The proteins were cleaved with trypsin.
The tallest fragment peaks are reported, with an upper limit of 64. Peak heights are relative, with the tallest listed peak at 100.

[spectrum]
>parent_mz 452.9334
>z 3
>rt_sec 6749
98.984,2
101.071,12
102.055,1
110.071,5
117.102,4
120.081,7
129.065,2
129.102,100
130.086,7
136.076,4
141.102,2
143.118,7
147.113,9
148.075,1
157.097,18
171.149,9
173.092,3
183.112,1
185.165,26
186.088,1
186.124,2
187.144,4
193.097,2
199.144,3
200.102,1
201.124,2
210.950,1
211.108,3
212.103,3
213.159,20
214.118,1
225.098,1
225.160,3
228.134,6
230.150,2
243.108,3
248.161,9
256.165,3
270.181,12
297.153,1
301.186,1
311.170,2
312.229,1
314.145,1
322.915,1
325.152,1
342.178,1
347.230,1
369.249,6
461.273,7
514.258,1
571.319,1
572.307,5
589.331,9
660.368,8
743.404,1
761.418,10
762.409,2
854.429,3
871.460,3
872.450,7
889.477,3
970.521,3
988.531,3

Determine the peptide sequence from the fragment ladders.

The neutral mass is 1355.778 Da for the 3+ precursor at m/z 452.9334.

y ladder from the C-terminus, baseline water + proton = 19.018:
y1 147.113: +128.095 = K
y2 248.161: +101.048 = T
y3 347.230: +99.069 = V
y4 461.273: +114.043 = N
y5 589.331: +128.058 = Q
y6 660.368: +71.037 = A
y7 761.418: +101.050 = T
y8 889.477: +128.059 = Q
y9 988.531: +99.054 = V
Subtracting the last y ion from MH+: 368.25 = a gap of unknown composition

b series read N-terminus first; origin at a proton (1.007):
b? 157.097: +156.090 = a mass that would fit R, or G + V
b? 270.181: +113.084 = L/I
b? 369.249: +99.068 = V

What the steps support is <156.090>LVVQTAQNVTK; they leave the rest open. Mass does not tell L from I, so L stands for either.

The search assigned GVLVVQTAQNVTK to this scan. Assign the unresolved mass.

Gap 156.090 -> GV (156.090)
Calculated mass 1355.777 Da; observed 1355.778 Da.

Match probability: 99%
What each peak is: immonium Q at 101.071 | a(2) at 129.102 | y(1)-NH3 at 130.086 | y(1) at 147.113 | b(2) at 157.097 | int. VV-CO at 171.149 | int. TA at 173.092 | int. VT-H2O at 183.112 | int. VL-CO at 185.165 | int. NV-CO at 186.124 | int. VV at 199.144 | int. AQ at 200.102 | int. VT at 201.124 | int. VL at 213.159 | int. NV at 214.118 | int. VQ at 228.134 | y(2)-H2O at 230.150 | int. QN at 243.108 | y(2) at 248.161 | b(3) at 270.181 | int. VLV at 312.229 | int. AQN at 314.145 | int. QNV at 342.178 | y(3) at 347.230 | b(4) at 369.249 | y(4) at 461.273 | y(5)-H2O at 571.319 | y(5)-NH3 at 572.307 | y(5) at 589.331 | y(6) at 660.368 | y(7)-H2O at 743.404 | y(7) at 761.418 | y(8)-H2O at 871.460 | y(8)-NH3 at 872.450 | y(8) at 889.477 | y(9)-H2O at 970.521 | y(9) at 988.531